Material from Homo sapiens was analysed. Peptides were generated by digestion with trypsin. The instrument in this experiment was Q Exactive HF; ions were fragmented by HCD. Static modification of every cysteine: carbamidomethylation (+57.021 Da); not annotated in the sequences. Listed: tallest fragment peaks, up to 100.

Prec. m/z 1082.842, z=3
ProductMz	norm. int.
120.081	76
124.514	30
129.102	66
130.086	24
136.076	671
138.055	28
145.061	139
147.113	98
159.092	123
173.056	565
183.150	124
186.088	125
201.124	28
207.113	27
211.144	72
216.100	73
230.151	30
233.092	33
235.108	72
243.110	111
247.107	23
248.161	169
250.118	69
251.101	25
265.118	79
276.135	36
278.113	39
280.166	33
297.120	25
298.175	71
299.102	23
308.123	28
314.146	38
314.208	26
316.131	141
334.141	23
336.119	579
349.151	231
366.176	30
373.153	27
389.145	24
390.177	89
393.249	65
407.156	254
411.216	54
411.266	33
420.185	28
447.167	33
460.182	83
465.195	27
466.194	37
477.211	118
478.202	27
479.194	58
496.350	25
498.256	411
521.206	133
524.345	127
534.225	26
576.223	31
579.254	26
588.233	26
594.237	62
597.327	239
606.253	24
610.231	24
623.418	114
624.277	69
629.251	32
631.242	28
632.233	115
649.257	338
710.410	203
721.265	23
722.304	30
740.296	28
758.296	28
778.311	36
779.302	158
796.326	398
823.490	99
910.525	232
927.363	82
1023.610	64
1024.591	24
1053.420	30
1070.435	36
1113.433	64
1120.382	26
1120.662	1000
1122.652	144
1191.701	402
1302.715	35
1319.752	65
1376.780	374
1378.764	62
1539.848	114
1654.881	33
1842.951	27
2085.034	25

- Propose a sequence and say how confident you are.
  [Carbamyl]-EYANQFMWEYSTNYGQAPLSLLVSYTK 90%

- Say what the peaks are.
  1120.662	y10
136.076	immonium Y
336.119	b2
173.056	b1
498.256	y4
1191.701	y11
796.326	b6
1376.780	y13
649.257	b5
407.156	b3
597.327	y5
910.525	y8
349.151	int. YAN
710.410	y6
248.161	y2
779.302	b6-NH3
316.131	int. WE
145.061	a1
521.206	b4
524.345	int. PLSLL
186.088	int. AN
183.150	int. PL-CO
159.092	immonium W
477.211	int. YANQ
632.233	b5-NH3
1539.848	y14
243.110	int. NQ
823.490	y7
147.113	y1
390.177	int. NQF
927.363	b7
265.118	int. YT
120.081	immonium F
216.100	int. TN
235.108	int. YA
211.144	int. PL
298.175	int. PLS
250.118	int. NY-CO
129.102	y1-H2O
1319.752	y12
1113.433	b8
1023.610	y9
594.237	int. FMWE
479.194	int. WEY
278.113	int. NY
314.146	int. ANQ
466.194	int. YSTN
778.311	b6-H2O
276.135	int. QF
1302.715	y12-NH3
447.167	int. MWE
280.166	int. PLS-H2O
233.092	int. YS-H2O
230.151	y2-H2O
308.123	a2
420.185	int. YGQA
631.242	b5-H2O
201.124	int. LS
207.113	int. YA-CO
465.195	int. FMW
314.208	int. LSL
251.101	int. YS
610.231	int. MWEY
389.145	b3-H2O
130.086	y1-NH3
247.107	int. YT-H2O

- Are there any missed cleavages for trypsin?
  The peptide contains none.

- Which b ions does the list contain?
  b1, b2, b3, b4, b5, b6, b7 and b8.